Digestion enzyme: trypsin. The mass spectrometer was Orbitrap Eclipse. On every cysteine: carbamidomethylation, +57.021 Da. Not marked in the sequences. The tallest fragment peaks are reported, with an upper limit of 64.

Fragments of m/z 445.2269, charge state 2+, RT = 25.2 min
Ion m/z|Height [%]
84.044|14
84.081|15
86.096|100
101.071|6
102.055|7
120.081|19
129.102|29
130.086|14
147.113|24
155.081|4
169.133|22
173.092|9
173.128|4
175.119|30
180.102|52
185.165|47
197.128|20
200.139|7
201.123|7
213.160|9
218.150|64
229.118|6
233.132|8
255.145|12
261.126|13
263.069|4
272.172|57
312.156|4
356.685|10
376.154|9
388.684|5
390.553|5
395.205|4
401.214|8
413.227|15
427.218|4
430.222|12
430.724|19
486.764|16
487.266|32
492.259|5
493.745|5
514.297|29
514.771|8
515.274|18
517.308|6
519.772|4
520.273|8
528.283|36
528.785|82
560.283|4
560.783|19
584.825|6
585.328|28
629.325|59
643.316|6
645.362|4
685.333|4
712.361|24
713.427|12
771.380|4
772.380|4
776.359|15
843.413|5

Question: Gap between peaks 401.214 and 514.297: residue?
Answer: The difference is 113.083, which corresponds to leucine or isoleucine (L/I), residue mass 113.084.

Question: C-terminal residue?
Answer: Arginine, R.

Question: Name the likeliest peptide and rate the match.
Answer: LM(ox)DLEPR
Reliability: 0.99

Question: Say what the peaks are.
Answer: 84.044: immonium E-H2O, 86.096: immonium L/I, 102.055: immonium E, 175.119: y1, 197.128: b2-CH4SO, 233.132: a2, 255.145: y2-NH3, 261.126: b2, 272.172: y2, 312.156: b3-CH4SO, 356.685: y6-CH4SO(2+), 376.154: b3, 388.684: y6(2+), 401.214: y3, 413.227: precursor-CH4SO(2+), 514.297: y4, 629.325: y5, 712.361: y6-CH4SO, 776.359: y6

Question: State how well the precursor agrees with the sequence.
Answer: Computed m/z 445.2260, giving +2.0 ppm error.